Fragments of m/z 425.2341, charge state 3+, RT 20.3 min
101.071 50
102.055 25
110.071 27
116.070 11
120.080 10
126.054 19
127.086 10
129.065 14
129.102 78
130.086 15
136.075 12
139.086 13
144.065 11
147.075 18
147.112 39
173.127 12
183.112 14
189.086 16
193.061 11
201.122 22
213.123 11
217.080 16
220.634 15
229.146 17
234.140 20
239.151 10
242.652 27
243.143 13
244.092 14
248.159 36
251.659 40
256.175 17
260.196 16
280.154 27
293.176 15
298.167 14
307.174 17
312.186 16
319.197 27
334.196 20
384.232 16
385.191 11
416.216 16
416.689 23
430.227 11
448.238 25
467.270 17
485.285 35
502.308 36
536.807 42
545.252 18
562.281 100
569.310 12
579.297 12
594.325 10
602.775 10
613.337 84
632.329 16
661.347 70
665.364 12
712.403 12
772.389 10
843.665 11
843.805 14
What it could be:
- VRQTQVNEATK: 99%
PTMs: none
Formula: C52H92N18O19
Calculated mass: 1272.6786 Da
Mass error: +1.5 ppm
Cleavages seen: 9 of 10
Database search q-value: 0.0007
From protein: U4/U6 small nuclear ribonucleoprotein Prp31 (PRPF31, Q8WWY3)
Taxon: Homo sapiens
Precursor neutral mass: 1272.680 Da
Order taken from the database: V1-R2
Marked peaks: y1 147.112; y2 248.159; y3 319.197; y4 448.238; y5 562.281; y6 661.347; b2 256.175; b3 384.232; b4 485.285; b4^2+ 243.143; b5 613.337; b5^2+ 307.174; b6 712.403; y1-H2O 129.102; y1-NH3 130.086; y2-NH3^2+ 116.070; y4-H2O 430.227; y5-NH3 545.252; y7-NH3 772.389; y10-NH3^2+ 579.297; b2-NH3 239.151; b2-NH3^2+ 120.080; b4-H2O 467.270; b4-H2O^2+ 234.140; b5-H2O^2+ 298.167; int. NE 244.092; immonium Q 101.071; immonium E 102.055

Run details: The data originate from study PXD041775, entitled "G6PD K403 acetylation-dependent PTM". Sample from Homo sapiens. Sample details: strain: HEK293T; material: immunoprecipitated Flag-tagged G6PD (gel band); extract: anti-Flag immunoprecipitation, in-gel tryptic digest. Digest: trypsin. Instrument: Q Exactive; fragmentation: HCD.